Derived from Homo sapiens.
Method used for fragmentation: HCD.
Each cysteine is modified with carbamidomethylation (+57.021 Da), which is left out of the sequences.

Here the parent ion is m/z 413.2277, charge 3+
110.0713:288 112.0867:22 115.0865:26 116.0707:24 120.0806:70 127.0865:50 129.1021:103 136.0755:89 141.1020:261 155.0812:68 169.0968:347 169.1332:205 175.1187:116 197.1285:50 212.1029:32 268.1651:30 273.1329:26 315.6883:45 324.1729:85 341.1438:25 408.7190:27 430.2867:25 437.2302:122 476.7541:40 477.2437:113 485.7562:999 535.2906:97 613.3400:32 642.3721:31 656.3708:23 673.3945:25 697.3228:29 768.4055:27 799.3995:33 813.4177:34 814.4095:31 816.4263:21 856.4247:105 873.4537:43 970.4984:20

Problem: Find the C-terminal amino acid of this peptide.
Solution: Arginine, written R.

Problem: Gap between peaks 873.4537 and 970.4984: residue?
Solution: Delta = 97.0447; match: proline (P) (residue mass 97.0528).

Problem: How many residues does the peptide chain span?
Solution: 12 residues.

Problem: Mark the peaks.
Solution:
R-NH3 immonium: 112.0867
PG-CO internal: 127.0865
a2: 141.1020
PG internal: 155.0812
b2: 169.0968
PV-CO internal: 169.1332
y1: 175.1187
PV internal: 197.1285
PGG internal: 212.1029
b3: 268.1651
y5++: 315.6883
y9+++: 324.1729
PGGE internal: 341.1438
y7++: 408.7190
y3: 430.2867
y8++: 437.2302
y9-H2O++: 476.7541
y9-NH3++: 477.2437
y9++: 485.7562
y10++: 535.2906
y5-NH3: 613.3400
y7-NH3: 799.3995
y7: 816.4263
y8-NH3: 856.4247
y8: 873.4537
y9: 970.4984

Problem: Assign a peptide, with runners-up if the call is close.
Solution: APVPGGEAERVR, near certain, 99%